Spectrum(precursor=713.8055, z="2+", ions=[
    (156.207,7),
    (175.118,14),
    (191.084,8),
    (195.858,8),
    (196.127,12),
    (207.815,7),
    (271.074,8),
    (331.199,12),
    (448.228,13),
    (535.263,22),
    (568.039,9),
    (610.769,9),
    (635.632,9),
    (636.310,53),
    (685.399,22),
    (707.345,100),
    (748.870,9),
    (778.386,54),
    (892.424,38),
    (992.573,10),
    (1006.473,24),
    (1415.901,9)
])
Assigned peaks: 175.118 (y(1)), 191.084 (a(2)), 448.228 (y(3)), 535.263 (y(4)), 636.310 (y(5)), 707.345 (y(6)), 778.386 (y(7)), 892.424 (y(8)), 1006.473 (y(9))
Suggested sequence: MSDSNNAATSSWR
ID confidence: 0.99
Modifications: none
Calculated mass: 1425.5943 Da
Error: +1.5 ppm
Intensity explained: 71%
Cleavages seen: 8 of 12
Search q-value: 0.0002
Protein's organism: Caenorhabditis elegans
Residues whose order the peaks leave open: M1-S4, S11-W12

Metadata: The sample material stems from Caenorhabditis elegans. Conditions of this sample: material: whole worm lysate, RNA bait pulldown; time: gravid adult; medium: NGM plates with E. coli HB101. Enzyme: trypsin. For these measurements the instrument was Q Exactive. These are deconvoluted peaks, so an ion of higher charge, the precursor included, can appear at its 1+ m/z.